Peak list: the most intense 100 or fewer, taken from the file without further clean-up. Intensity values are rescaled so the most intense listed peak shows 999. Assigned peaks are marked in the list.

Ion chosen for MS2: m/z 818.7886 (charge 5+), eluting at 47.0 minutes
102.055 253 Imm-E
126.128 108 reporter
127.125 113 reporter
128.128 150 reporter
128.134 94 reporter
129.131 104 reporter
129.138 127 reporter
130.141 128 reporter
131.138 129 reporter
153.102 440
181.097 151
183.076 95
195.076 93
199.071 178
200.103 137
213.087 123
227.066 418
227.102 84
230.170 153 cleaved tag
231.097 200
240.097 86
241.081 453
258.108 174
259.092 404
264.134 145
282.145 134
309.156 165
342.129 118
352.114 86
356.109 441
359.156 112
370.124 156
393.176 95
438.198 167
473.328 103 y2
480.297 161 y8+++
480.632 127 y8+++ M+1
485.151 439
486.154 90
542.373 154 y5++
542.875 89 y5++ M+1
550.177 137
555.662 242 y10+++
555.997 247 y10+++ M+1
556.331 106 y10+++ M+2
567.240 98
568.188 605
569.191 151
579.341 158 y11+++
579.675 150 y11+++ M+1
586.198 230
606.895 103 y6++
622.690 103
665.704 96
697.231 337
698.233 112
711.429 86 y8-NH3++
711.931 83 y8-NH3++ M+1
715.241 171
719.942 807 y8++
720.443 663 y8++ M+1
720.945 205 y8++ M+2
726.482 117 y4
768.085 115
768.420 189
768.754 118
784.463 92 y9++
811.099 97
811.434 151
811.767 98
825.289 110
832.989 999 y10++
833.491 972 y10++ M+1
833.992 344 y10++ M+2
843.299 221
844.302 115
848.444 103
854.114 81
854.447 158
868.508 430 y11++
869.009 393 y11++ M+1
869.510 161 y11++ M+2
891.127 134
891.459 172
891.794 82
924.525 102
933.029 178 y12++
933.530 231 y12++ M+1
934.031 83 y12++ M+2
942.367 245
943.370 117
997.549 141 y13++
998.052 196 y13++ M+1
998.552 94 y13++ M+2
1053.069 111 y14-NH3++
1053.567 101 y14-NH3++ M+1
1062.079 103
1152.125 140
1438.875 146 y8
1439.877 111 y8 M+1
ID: [TMT6plex]-ET[Phospho]EQVEEEAQEEEVQEEAPEPEEK[TMT6plex]PRPK[TMT6plex]
Reliability: fairly high
Lower-ranked matches: none
Molecular formula: C162[13C]12H277N39[15N]3O68P
Precursor mass error: -12.1 ppm
Matched intensity: 50%
Protein match: Isoform B3e17 of Troponin T, fast skeletal muscle (Tnnt3, Q9QZ47-10)
Residues: 5-32
Measured neutral mass: 4088.907 Da
Termini: one end was not made by the enzyme
Order not fixed by the main ion series: E1-Q15, P21-E22, P25-R26, P27-K28

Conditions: The sample comes from Mus musculus. Tissue proteins extracted, trypsin digested, TMT 10-plex labeled and pooled; acetyl-lysine immunoaffinity enrichment, then TiO2 phosphopeptide enrichment of flow-through; 2D nanoLC-MS/MS on Dionex UltiMate 3000 with Orbitrap Fusion Lumos, MS2 quantification. Sample details: strain: C57BL/6J; material: quadriceps muscle; extract: TiO2 phosphopeptide enrichment (acetyl-lysine flow-through); sex: female; mixed groups: young, aged, aged + Corylin, pooled reference. The enzyme used for digestion was trypsin. Instrument | Orbitrap Fusion Lumos.